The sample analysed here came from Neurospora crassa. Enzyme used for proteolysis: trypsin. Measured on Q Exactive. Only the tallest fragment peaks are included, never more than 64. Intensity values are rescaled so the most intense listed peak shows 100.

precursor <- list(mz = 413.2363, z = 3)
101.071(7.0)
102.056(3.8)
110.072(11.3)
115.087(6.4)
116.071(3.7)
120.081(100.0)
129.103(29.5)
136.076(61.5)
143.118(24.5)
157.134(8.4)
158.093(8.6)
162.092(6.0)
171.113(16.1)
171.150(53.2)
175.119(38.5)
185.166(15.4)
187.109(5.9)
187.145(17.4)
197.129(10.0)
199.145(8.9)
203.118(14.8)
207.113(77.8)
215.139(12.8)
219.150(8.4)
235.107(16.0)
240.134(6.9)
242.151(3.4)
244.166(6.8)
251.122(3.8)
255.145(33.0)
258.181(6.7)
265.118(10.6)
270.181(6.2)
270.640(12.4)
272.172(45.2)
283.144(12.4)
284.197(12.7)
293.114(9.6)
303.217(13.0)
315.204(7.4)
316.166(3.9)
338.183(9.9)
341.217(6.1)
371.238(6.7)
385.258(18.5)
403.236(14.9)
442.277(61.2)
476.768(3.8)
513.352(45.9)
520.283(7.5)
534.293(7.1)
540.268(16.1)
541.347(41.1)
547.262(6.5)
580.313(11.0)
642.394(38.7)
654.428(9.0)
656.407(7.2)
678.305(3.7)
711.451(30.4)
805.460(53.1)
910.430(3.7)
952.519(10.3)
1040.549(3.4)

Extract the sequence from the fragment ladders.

For the precursor at m/z 413.2363 in charge state 3+, the neutral mass is 1236.687 Da.

The y series is read from the C-terminus and starts from water plus a proton (19.018):
y1 175.119: +156.101 = R
y2 272.172: +97.053 = P
y3 385.258: +113.086 = L/I
y4 513.352: +128.094 = K
y5 642.394: +129.042 = E
y6 805.460: +163.066 = Y
y7 952.519: +147.059 = F
Step from the last y ion to MH+: 285.18 = a stretch that the mass alone does not identify

Partial sequence: <285.18>FYEKLPR. I and L are not distinguished.

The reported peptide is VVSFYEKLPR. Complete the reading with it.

The gap of 285.18 is VVS, calculated 285.169.
Peptide mass: 1236.687 Da (calculated).

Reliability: 0.99
Ions assigned: 175.119 y1 +R | 272.172 y2 +P | 385.258 y3 +L | 513.352 y4 +K | 642.394 y5 +E | 805.460 y6 +Y | 403.236 y6(2+) | 952.519 y7 +F | 476.768 y7(2+) | 520.283 y8(2+) +S | 199.145 b2 +VV | 158.093 y1-NH3 | 255.145 y2-NH3 | 171.150 a2 | 258.181 a3 | 187.109 int(VS) | 207.113 int(SF-CO) | 235.107 int(SF) | 265.118 int(YE-CO) | 293.114 int(YE) | 534.293 int(YEKL) | 102.056 immonium E | 120.081 immonium F | 136.076 immonium Y